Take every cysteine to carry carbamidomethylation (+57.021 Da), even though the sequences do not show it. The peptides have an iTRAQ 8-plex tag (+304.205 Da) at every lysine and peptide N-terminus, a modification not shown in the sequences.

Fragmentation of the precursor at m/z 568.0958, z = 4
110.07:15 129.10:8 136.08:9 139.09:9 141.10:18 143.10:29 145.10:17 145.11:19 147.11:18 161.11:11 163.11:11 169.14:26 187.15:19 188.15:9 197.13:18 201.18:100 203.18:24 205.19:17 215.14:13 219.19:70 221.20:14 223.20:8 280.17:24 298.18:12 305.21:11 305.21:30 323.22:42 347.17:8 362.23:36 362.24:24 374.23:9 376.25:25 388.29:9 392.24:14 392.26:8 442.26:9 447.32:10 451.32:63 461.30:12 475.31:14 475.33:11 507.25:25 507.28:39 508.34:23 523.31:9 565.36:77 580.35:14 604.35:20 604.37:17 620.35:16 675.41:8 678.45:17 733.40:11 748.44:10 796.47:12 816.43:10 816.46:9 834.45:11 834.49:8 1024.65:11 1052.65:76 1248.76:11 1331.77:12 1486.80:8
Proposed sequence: SN[Deamidated]LKPVTLELGGK
Conf.: 0.99
Mods: deamidation on N2
Error: -12.3 ppm
Intensity explained: 30%
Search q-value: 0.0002
Neutral mass: 2268.354 Da
Order taken from the database: P5-V6, L8-E9
Peak assignments:
y1: 451.32
y2: 508.34
y3: 565.36
y4: 678.45
b1: 392.24
b2: 507.28
b3: 620.35
b4: 1052.65
b6: 1248.76
b7++: 675.41
b9++: 796.47
whole tag: 305.21

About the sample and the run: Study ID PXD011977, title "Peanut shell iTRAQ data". Organism(s): Arachis hypogaea. Sample details: run type: fraction series; material: shell; extract: high-pH reversed-phase peptide fraction; itraq channels: mixed treatment conditions. Enzymatic digestion was performed using trypsin. Measured on TripleTOF 5600.